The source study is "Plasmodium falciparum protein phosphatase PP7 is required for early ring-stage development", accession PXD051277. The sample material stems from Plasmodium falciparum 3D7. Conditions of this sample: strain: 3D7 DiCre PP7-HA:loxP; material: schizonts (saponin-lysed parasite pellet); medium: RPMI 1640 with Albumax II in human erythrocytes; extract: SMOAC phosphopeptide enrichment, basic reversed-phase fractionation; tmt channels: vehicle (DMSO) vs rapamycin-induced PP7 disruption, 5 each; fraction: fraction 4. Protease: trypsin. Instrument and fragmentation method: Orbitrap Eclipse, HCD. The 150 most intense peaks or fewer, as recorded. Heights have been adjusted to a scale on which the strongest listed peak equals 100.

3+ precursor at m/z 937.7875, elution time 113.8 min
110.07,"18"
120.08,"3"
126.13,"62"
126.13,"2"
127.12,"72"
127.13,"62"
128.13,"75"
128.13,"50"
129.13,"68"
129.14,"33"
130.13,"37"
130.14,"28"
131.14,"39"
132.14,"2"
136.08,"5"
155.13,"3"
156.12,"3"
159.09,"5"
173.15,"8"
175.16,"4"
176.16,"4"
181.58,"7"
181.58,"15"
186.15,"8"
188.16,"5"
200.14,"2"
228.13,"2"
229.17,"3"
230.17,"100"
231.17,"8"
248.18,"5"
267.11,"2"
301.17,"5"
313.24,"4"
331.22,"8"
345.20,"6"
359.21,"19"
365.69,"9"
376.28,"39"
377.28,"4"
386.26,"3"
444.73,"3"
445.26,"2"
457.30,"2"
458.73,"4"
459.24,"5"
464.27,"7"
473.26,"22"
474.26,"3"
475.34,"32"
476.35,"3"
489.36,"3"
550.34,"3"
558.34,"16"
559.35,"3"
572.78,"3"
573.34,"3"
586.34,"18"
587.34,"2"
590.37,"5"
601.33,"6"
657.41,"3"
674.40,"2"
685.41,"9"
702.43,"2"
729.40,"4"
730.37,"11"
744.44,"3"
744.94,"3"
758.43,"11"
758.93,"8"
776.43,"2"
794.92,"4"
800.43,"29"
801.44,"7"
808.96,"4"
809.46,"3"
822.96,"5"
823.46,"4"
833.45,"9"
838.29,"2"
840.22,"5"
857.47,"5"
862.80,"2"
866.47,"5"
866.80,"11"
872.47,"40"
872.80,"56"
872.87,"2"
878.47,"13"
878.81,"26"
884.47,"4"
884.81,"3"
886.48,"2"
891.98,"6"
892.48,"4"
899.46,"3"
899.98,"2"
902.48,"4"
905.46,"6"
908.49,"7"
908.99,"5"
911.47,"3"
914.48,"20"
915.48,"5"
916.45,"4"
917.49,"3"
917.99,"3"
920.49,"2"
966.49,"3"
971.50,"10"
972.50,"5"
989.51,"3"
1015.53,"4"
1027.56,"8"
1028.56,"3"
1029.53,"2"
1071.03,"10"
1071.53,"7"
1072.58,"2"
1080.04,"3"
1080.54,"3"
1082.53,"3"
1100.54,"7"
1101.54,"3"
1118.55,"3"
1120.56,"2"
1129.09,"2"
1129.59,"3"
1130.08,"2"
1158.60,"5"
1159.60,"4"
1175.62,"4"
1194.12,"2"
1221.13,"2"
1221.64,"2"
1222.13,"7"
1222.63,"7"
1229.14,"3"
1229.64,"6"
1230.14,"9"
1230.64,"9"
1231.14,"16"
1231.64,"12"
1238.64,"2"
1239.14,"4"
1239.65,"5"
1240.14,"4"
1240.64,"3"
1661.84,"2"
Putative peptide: [TMT6plex]-ENIVDNIMK[TMT6plex]ES[Phospho]S[Phospho]GGEDVK[TMT6plex]
P(correct): 0.99
Calculated monoisotopic mass: 2810.3419 Da
Precursor error: -0.4 ppm
Bond coverage: 15 of 17
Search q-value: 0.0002
From protein: Rab GTPase activator, putative (PF3D7_1467900, Q8IKF8)
Position in protein: 1160-1177
Precursor neutral mass: 2810.341 Da
Marked peaks:
| m/z | ion |
|---|---|
| 376.28 | y(1) |
| 475.34 | y(2) |
| 590.37 | y(3) |
| 776.43 | y(5) |
| 833.45 | y(6) |
| 359.21 | b(1) |
| 473.26 | b(2) |
| 586.34 | b(3) |
| 685.41 | b(4) |
| 800.43 | b(5) |
| 914.48 | b(6) |
| 1027.56 | b(7) |
| 1158.60 | b(8) |
| 758.43 | b(9)^2+ |
| 822.96 | b(10)^2+ |
| 902.48 | y(7)-H3PO4 |
| 857.47 | b(11)-H3PO4^2+ |
| 331.22 | a(1) |
| 445.26 | a(2) |
| 558.34 | a(3) |
| 657.41 | a(4) |
| 886.48 | a(6) |
| 230.17 | whole tag |
| 126.13 | reporter |
| 126.13 | reporter |
| 127.12 | reporter |
| 127.13 | reporter |
| 128.13 | reporter |
| 128.13 | reporter |
| 129.13 | reporter |
| 129.14 | reporter |
| 130.13 | reporter |
| 130.14 | reporter |
| 131.14 | reporter |
| 132.14 | reporter M+1 |
| 231.17 | whole tag M+1 |
| 377.28 | y(1) M+1 |
| 474.26 | b(2) M+1 |
| 476.35 | y(2) M+1 |
| 559.35 | a(3) M+1 |
| 587.34 | b(3) M+1 |
| 758.93 | b(9)^2+ M+1 |
| 801.44 | b(5) M+1 |
| 823.46 | b(10)^2+ M+1 |
| 915.48 | b(6) M+1 |
| 1028.56 | b(7) M+1 |
| 1159.60 | b(8) M+1 |